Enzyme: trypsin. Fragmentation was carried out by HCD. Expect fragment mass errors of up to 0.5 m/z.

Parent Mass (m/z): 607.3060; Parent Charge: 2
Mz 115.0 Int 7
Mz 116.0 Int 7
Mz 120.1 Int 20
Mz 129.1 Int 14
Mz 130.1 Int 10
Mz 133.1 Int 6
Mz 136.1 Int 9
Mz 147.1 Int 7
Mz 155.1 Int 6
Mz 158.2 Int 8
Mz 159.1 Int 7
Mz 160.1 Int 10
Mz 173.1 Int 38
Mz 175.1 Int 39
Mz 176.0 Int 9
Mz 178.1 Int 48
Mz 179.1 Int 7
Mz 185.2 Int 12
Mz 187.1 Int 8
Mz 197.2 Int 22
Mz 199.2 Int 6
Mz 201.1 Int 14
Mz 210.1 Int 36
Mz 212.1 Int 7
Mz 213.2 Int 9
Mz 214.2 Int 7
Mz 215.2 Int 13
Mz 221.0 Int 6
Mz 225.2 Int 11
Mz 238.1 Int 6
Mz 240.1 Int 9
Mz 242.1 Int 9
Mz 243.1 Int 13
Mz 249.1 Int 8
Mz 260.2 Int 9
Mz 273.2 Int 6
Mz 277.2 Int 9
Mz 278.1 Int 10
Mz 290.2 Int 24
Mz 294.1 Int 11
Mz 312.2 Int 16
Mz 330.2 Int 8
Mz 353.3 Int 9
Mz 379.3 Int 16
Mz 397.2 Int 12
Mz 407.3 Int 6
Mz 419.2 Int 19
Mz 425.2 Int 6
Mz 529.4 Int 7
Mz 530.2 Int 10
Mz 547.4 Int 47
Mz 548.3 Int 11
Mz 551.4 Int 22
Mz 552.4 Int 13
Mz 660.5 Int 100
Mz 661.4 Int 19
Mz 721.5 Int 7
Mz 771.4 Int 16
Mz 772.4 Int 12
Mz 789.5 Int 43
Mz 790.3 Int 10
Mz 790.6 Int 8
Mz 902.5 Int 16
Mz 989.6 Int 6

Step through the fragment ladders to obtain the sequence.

The neutral mass is 1212.597 Da for the 2+ precursor at m/z 607.3060.

For the y series, read from the C-terminus and start from water plus a proton (19.018):
y1 175.1: +156.1 = R
y2 290.2: +115.1 = D
y3 419.2: +129.0 = E
y4 547.4: +128.2 = K/Q
y5 660.5: +113.1 = L/I
y6 789.5: +129.0 = E
y7 902.5: +113.0 = L/I
y8 989.6: +87.1 = S
From the last y ion to the whole peptide (MH+): 224.0 = a gap that may be H + S (this step gives no order)

Starting from a proton (1.007), the b series reads from the N-terminus:
b2 225.2: +224.2 = a gap that may be H + S (this step gives no order)
b3 312.2: +87.0 = S
b4 425.2: +113.0 = L/I

Reading, N- to C-terminus: (224.2 Da)SLEL(K/Q)EDR (unresolved stretches are given as masses). L is written for L/I.

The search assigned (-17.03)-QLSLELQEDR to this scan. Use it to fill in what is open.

224.2 = (-17.03)-QL (calculated 224.116)
The peptide's calculated mass is 1212.599 Da.

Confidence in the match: 0.99
Fragment matches: y1-NH3 (158.2) | y1 (175.1) | a2 (197.2) | b2 (225.2) | y2-NH3 (273.2) | y2 (290.2) | b3-H2O (294.1) | b3 (312.2) | a4 (397.2) | b4-H2O (407.3) | y3 (419.2) | b4 (425.2) | y4-H2O (529.4) | y4-NH3 (530.2) | y4 (547.4) | y4 13C (548.3) | y5 (660.5) | y5 13C (661.4) | y6-H2O (771.4) | y6 (789.5) | y7 (902.5) | y8 (989.6)